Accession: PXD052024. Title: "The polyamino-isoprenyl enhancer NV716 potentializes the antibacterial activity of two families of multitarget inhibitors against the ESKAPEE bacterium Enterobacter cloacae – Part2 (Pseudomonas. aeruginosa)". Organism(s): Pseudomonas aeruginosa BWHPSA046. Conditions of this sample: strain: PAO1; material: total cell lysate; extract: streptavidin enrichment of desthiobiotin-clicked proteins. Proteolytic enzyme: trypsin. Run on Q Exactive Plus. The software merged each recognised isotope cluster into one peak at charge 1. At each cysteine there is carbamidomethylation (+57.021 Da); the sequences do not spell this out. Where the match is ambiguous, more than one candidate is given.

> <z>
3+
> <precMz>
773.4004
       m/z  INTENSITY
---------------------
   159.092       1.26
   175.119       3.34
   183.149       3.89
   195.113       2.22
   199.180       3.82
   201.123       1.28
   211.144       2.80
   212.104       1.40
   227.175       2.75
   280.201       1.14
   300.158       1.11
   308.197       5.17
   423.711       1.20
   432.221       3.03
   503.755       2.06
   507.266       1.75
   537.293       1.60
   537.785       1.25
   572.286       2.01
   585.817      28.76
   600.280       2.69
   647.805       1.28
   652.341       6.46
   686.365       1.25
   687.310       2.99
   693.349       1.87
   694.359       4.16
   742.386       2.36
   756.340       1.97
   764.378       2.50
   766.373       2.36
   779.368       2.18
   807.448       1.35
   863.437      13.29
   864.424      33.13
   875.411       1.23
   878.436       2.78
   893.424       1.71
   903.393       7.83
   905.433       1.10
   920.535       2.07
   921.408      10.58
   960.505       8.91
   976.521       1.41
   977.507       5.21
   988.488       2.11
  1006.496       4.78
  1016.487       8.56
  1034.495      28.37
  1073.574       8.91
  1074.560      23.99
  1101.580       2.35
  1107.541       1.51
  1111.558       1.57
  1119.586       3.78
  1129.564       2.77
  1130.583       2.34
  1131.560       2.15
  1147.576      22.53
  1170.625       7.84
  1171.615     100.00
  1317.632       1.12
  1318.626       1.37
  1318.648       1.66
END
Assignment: EYLGHSSFLLPPLPNTQFTR with an M+1 precursor (confidence 70%); else EYLGHSSFLLPPLPN(deam)TQFTR (confidence 10%)
Peaks accounted for (first sequence): 175.12 y1; 308.20 internal LPP; 423.71 y7-NH3²⁺; 432.22 y7²⁺; 537.29 y9²⁺; 572.29 a5; 585.82 y10²⁺; 600.28 b5; 652.34 y5; 687.31 b6; 863.44 y7; 903.39 b8-H2O; 921.41 b8; 976.52 y8; 1006.50 a9; 1016.49 b9-H2O; 1034.50 b9; 1073.57 y9; 1119.59 a10; 1129.56 b10-H2O; 1147.58 b10; 1170.63 y10